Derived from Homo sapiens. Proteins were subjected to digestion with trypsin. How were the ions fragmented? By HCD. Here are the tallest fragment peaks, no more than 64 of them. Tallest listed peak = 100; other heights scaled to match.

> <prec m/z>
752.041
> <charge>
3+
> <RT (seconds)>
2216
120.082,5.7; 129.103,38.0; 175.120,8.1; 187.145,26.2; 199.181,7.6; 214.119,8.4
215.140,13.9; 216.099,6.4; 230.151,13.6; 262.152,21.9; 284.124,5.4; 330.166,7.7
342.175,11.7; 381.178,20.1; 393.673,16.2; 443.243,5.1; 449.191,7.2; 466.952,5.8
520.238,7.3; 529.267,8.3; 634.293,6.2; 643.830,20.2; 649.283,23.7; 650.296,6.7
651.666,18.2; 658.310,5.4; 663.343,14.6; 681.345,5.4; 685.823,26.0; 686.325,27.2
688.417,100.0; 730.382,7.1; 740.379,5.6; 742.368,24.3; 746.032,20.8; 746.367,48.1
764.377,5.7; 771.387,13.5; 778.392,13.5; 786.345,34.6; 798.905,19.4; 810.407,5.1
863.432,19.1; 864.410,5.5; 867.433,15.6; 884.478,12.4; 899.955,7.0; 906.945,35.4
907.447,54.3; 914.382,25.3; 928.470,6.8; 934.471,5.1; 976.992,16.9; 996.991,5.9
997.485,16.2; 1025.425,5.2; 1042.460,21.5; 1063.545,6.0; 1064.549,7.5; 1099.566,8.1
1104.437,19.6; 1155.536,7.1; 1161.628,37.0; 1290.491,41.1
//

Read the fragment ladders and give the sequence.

Precursor m/z 752.041 at 3+ works out to 2253.101 Da neutral mass.

We read the y series from the C-terminus, starting from water plus a proton (19.018):
y1 175.120: +156.102 = R
y2 262.152: +87.032 = S
y4 520.238: +258.086 = perhaps E + E
y5 649.283: +129.045 = E
y6 786.345: +137.062 = H
y8 1042.460: +256.115 = perhaps Q + Q
y9 1155.536: +113.076 = L/I
From the last y ion up to MH+: 1098.57 = a stretch of undetermined residues

b ions, from the N-terminus, starting at a proton (1.007):
b 529.267: +528.260 = a stretch of undetermined residues
b 658.310: +129.043 = E
b 771.387: +113.077 = L/I
b 884.478: +113.091 = L/I
b 1099.566: +215.088 = perhaps N + T, or Q + S (order unknown)

Together the steps give {528.260}ELL{215.088}L{256.115}HE{258.086}SR, with each open stretch written as its mass. I and L are not distinguished.

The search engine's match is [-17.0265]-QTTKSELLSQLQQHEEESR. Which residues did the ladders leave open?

The gap of 528.260 is [-17.0265]-QTTKS, calculated 528.254.
The gap of 215.088 is SQ, calculated 215.091.
The gap of 256.115 is QQ, calculated 256.117.
The gap of 258.086 is EE, calculated 258.085.
Calculated mass 2253.087 Da; observed 2253.101 Da.

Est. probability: 99%
Peak assignments:
- 175.12: y1
- 216.10: internal-SQ
- 230.15: internal-TK
- 262.15: y2
- 330.17: internal-SEL
- 393.67: y6^2
- 449.19: y7-NH3^2
- 520.24: y4
- 529.27: b5
- 649.28: y5
- 658.31: b6
- 681.35: y17^3
- 685.82: y11^2
- 686.33: y11^2 13C
- 742.37: y12^2
- 746.03: prec-H2O^3
- 746.37: prec-NH3^3
- 771.39: b7
- 786.35: y6
- 798.91: y13^2
- 863.43: y14^2
- 884.48: b8
- 906.95: y15^2
- 907.45: y15^2 13C
- 996.99: b17^2
- 1025.43: y8-NH3
- 1042.46: y8
- 1063.55: y18-NH3^2
- 1099.57: b10
- 1155.54: y9